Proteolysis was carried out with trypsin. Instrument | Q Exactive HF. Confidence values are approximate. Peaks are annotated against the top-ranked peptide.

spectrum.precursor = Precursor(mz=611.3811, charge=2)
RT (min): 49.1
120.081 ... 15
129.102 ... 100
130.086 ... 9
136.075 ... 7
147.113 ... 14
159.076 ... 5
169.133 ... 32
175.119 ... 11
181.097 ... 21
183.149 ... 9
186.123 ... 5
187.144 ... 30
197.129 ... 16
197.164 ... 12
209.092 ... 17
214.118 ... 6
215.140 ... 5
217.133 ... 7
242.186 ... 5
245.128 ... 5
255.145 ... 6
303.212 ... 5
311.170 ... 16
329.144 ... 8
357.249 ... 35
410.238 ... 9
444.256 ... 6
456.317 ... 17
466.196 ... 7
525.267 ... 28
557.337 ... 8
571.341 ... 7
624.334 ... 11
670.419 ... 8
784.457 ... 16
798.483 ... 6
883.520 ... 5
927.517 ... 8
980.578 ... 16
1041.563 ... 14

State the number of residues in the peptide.
11 residues in total.

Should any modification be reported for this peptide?
No reportable modification.

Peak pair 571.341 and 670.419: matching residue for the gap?
The spacing of 99.078 matches valine (V), whose residue mass is 99.068.

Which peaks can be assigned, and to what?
{"147.113": "y(1) +K", "357.249": "y(3) +PI", "456.317": "y(4) +V", "571.341": "y(5) +D", "670.419": "y(6) +V", "784.457": "y(7) +N", "883.520": "y(8) +V", "980.578": "y(9) +P", "242.186": "b(2) +KI", "129.102": "y(1)-18", "130.086": "y(1)-17", "311.170": "int(PVN)", "329.144": "int(NVD)", "410.238": "int(PVNV)", "525.267": "int(PVNVD)", "624.334": "int(PVNVDV)"}

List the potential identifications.
KIPVNVDVPIK (confidence 99%)

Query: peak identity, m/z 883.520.
The peak at m/z 883.520 comes from y(8), that is, the last 8 residues (VNVDVPIK), charge 1+.

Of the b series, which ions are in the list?
b2.

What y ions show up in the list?
y1, y3, y4, y5, y6, y7, y8 and y9.